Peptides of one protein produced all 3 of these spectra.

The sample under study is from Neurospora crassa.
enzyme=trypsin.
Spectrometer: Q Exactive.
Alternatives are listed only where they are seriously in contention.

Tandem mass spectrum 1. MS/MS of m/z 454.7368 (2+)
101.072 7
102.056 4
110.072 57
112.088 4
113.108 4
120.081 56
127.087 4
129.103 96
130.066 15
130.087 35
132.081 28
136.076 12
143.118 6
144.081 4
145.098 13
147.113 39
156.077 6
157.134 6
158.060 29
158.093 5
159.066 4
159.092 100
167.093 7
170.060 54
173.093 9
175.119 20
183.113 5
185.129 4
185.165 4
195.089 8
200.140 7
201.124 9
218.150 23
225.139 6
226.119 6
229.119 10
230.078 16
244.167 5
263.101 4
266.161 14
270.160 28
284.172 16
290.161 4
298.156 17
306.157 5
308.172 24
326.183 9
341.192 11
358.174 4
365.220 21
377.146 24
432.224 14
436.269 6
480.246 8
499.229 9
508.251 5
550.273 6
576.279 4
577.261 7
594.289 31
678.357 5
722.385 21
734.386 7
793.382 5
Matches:
1. WKNDFAK [99%]
Peak annotations: 147.113 = y1 +K, 218.150 = y2 +A, 365.220 = y3 +F, 480.246 = y4 +D, 594.289 = y5 +N, 722.385 = y6 +K, 129.103 = y1-18, 130.087 = y1-17, 200.140 = y2-18, 201.124 = y2-17, 576.279 = y5-18, 577.261 = y5-17, 298.156 = b2-17, 358.174 = internal-KND, 377.146 = internal-NDF, 120.081 = immonium F, 159.092 = immonium W

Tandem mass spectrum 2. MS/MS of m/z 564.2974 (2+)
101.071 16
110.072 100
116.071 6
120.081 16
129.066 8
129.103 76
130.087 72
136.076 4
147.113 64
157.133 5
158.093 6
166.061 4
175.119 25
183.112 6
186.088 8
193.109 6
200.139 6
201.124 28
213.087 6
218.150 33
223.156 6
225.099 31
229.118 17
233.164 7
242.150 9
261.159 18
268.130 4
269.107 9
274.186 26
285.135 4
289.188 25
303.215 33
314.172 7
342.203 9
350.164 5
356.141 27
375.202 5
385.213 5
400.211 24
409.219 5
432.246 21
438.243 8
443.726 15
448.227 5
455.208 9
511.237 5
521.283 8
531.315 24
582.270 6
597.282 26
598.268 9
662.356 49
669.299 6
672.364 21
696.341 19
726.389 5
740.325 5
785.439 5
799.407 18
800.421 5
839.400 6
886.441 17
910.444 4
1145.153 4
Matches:
1. GALSHMVE(+14.02)AAK [90%]
Peak annotations: 147.113 = y1 +K, 218.150 = y2 +A, 289.188 = y3 +A, 432.246 = y4 +E(+14.02), 531.315 = y5 +V, 662.356 = y6 +M, 799.407 = y7 +H, 400.211 = y7(2+), 886.441 = y8 +S, 443.726 = y8(2+), 129.066 = b2 +GA, 242.150 = b3 +L, 597.282 = b6 +SHM, 839.400 = b8 +VE(+14.02), 910.444 = b9 +A, 129.103 = y1-18, 130.087 = y1-17, 200.139 = y2-18, 201.124 = y2-17, 448.227 = b5-18, 101.071 = a2, 225.099 = internal-SH, 269.107 = internal-HM, 314.172 = internal-VE(+14.02)A, 356.141 = internal-SHM, 409.219 = internal-ALSH, 455.208 = internal-SHMV, 511.237 = internal-HMVE(+14.02), 110.072 = immonium H

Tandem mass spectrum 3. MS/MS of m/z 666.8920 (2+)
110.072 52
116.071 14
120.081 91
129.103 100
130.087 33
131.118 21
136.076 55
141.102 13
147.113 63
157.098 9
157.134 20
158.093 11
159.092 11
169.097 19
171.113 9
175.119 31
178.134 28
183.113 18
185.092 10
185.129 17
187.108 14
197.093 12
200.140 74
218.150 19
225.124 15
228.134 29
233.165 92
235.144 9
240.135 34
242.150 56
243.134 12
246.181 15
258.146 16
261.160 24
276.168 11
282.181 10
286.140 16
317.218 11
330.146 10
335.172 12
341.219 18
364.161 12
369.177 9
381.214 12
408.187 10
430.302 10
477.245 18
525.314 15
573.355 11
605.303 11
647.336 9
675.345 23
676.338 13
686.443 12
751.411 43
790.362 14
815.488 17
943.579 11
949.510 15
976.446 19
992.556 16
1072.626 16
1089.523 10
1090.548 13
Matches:
1. FIEKEIE(+14.02)LAVK [90%]
Peak annotations: 147.113 = y1 +K, 246.181 = y2 +V, 317.218 = y3 +A, 430.302 = y4 +L, 573.355 = y5 +E(+14.02), 686.443 = y6 +I, 815.488 = y7 +E, 943.579 = y8 +K, 1072.626 = y9 +E, 261.160 = b2 +FI, 647.336 = b5 +EKE, 129.103 = y1-18, 130.087 = y1-17, 233.165 = a2, 120.081 = immonium F

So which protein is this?
5-methyltetrahydropteroyltriglutamate--homocysteine S-methyltransferase (met-8, Q1K5P6).

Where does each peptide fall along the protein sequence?
WKNDFAK (302-308), FIEKEIELAVK (470-480), GALSHMVEAAK (749-759).

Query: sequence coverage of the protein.
Coverage by residue: 29 of 769 (4%).